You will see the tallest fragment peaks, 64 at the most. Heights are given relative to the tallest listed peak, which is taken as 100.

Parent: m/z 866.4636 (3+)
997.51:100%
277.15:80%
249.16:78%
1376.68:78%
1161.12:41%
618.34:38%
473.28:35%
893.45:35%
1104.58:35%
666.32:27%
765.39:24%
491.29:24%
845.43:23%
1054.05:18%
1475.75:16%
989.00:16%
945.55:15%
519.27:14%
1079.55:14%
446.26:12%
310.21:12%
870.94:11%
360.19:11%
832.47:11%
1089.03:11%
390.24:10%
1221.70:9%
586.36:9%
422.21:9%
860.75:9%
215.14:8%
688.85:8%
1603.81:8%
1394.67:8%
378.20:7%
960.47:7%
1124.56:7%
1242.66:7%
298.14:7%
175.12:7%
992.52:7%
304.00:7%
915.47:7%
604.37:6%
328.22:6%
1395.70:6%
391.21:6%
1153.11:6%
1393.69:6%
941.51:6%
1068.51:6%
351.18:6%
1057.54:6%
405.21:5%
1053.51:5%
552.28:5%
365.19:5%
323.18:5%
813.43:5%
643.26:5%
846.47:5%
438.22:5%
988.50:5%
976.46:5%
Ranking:
1) IYITLPGVHQVPAESVQVNFTER (99%)
Formula: C118H185N31O35
Explained intensity: 82%
Cleavages seen: 17 of 22
Organism: Bos taurus
Precursor neutral mass: 2596.369 Da
Stretches of unproven order: P6-V8, P12-E14, T21-E22
Assigned peaks: y1 (175.12) | int. IT (215.14) | a2 (249.16) | b2 (277.15) | int. PAE (298.14) | int. ITL-H2O (310.21) | int. ITL (328.22) | int. YIT-H2O (360.19) | int. VHQ (365.19) | int. YIT (378.20) | b3 (390.24) | int. PGVH (391.21) | y3 (405.21) | int. GVHQ (422.21) | y7-H2O^2 (438.22) | b4-H2O (473.28) | b4 (491.29) | int. PGVHQ (519.27) | y4 (552.28) | b5-H2O (586.36) | b5 (604.37) | int. PGVHQV (618.34) | y5 (666.32) | y12^2 (688.85) | y6 (765.39) | y15^2 (870.94) | y7 (893.45) | y18-H2O^2 (988.50) | y18-NH3^2 (989.00) | y8 (992.52) | y18^2 (997.51) | y19^2 (1054.05) | y9 (1079.55) | y20^2 (1104.58) | y21^2 (1161.12) | b11 (1221.70) | y22^2 (1242.66) | y12 (1376.68) | y13 (1475.75) | y14 (1603.81)

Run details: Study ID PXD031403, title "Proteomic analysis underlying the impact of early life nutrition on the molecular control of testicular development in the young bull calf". Taxon: Bos taurus. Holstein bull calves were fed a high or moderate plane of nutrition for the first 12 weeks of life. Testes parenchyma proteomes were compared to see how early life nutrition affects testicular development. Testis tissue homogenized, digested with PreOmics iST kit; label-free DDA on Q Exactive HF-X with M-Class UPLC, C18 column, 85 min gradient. Sample details: material: testes parenchyma. Digested with trypsin. The fragmentation method was HCD.